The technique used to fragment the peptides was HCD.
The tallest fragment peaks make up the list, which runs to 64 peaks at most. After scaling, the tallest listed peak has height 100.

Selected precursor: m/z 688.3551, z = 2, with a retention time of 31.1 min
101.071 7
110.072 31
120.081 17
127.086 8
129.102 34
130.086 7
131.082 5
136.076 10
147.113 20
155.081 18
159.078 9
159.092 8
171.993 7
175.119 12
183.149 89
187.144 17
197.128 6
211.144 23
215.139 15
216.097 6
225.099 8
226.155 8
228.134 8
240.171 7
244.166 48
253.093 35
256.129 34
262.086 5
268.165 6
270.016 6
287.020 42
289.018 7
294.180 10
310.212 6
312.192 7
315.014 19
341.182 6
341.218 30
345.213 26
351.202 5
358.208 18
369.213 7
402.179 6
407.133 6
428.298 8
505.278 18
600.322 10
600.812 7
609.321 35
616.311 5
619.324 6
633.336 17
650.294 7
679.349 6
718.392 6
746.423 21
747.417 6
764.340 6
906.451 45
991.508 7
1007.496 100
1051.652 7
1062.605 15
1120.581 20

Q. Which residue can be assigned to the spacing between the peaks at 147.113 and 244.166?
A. A residue mass of 97.053, that of proline (P), matches the observed gap of 97.053.

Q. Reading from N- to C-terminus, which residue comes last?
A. Lysine, symbol K.

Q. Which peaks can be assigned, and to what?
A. 147.113 is y1, 244.166 is y2, 358.208 is y3, 505.278 is y4, 633.336 is y5, 746.423 is y6, 906.451 is y7, 1007.496 is y8, 1120.581 is y9, 609.321 is y10++, 159.078 is b2, 256.129 is b3, 369.213 is b4, 129.102 is y1-H2O, 130.086 is y1-NH3, 226.155 is y2-H2O, 341.182 is y3-NH3, 616.311 is y5-NH3, 600.322 is y10-H2O++, 600.812 is y10-NH3++, 351.202 is b4-H2O, 131.082 is a2, 228.134 is a3, 341.218 is a4, 679.349 is p-H2O++, 127.086 is int. GP-CO, 155.081 is int. GP, 183.149 is int. PI-CO, 187.144 is int. IT-CO, 197.128 is int. IT-H2O, 211.144 is int. PI, 215.139 is int. IT, 262.086 is int. TC[+57.0215], 268.165 is int. GPI, 294.180 is int. PIT-H2O, 312.192 is int. PIT, 402.179 is int. C[+57.0215]LQ, 101.071 is imm. Q, 120.081 is imm. F

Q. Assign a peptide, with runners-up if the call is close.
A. TGPITC[+57.0215]LQFNPK
Chance of being right: 99%

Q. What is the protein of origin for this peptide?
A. WD repeat-containing protein 82 (WDR82, Q6UXN9), residues 282 to 293.

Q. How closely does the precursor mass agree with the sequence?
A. Theory gives m/z 688.3556; the error is then -0.7 ppm.

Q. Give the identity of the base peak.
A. Ion: y8. m/z: 1007.496. Corresponds to the last 8 residues (TCLQFNPK), charge 1+.